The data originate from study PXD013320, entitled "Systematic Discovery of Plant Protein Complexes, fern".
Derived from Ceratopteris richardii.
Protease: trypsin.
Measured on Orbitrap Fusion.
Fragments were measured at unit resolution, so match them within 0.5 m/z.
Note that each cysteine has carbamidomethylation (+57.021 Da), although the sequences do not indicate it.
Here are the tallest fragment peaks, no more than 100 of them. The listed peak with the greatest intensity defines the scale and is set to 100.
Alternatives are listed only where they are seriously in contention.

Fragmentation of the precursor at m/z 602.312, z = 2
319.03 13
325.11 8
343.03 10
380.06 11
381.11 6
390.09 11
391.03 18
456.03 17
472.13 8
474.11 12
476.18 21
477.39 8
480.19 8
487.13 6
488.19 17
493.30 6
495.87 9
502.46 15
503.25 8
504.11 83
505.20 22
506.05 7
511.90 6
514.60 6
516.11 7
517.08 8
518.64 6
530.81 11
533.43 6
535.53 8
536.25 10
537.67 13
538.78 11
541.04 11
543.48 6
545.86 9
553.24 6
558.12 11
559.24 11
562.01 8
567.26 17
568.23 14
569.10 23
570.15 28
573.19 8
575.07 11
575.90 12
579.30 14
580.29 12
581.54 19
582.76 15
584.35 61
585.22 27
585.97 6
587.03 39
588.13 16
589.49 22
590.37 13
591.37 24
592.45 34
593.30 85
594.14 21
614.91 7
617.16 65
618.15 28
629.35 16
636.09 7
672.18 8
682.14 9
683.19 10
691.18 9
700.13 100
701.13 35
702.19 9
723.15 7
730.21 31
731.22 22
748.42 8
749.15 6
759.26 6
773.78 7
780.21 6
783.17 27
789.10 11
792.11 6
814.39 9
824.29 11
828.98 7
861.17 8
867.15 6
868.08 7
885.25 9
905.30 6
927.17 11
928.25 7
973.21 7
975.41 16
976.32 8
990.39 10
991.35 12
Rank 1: EVNMIINASGR, 0.99
Molecular formula: C49H86N16O17S | Bonds covered: 7 of 10 | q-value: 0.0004 | Observed mass: 1202.609 Da
Fragment matches: y3 (319.03) | y4 (390.09) | y5 (504.11) | y6 (617.16) | y7 (730.21) | y9 (975.41) | y9(2+) (488.19) | b3 (343.03) | b4 (474.11) | b5 (587.03) | b6 (700.13) | b8 (885.25) | y5-NH3 (487.13) | b3-H2O (325.11) | b4-H2O (456.03) | b5-H2O (569.10) | b6-H2O (682.14) | b6-NH3 (683.19) | parent-H2O(2+) (593.30) | y5 M+1 (505.20) | b5 M+1 (588.13) | y6 M+1 (618.15) | b6 M+1 (701.13) | y9 M+1 (976.32)